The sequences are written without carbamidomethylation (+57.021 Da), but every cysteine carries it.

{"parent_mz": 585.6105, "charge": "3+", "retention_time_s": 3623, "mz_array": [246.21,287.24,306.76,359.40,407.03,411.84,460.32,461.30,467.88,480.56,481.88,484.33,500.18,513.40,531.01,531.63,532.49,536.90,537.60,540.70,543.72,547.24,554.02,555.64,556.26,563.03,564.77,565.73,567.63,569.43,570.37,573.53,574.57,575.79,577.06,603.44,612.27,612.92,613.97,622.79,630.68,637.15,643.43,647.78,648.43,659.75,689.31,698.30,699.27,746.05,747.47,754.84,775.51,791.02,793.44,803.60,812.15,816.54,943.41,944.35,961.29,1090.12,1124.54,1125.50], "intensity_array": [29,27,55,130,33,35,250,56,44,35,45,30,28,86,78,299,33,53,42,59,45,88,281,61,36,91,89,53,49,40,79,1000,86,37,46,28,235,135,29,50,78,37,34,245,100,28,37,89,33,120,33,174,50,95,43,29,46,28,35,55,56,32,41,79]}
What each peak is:
y2	246.21
y3	359.40
y4	460.32
y4 13C	461.30
b9 2+	481.88
y5-H2O	513.40
y5	531.63
y5 13C	532.49
b11 2+	612.92
y6	630.68
b12 2+	648.43
y7-H2O	775.51
b15 2+	791.02
y7	793.44
b10	1125.50
Best candidate: LN[Deamidated]GGDWCGTYVATIAR [possible]
Observed mass: 1753.810 Da

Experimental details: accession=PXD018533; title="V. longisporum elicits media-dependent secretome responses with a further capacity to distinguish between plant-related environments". The sample is from Verticillium longisporum. Protease for the digest: trypsin. The spectra come from LTQ Orbitrap Velos, and fragmentation was by CID. Expect fragment mass errors of up to 0.5 m/z.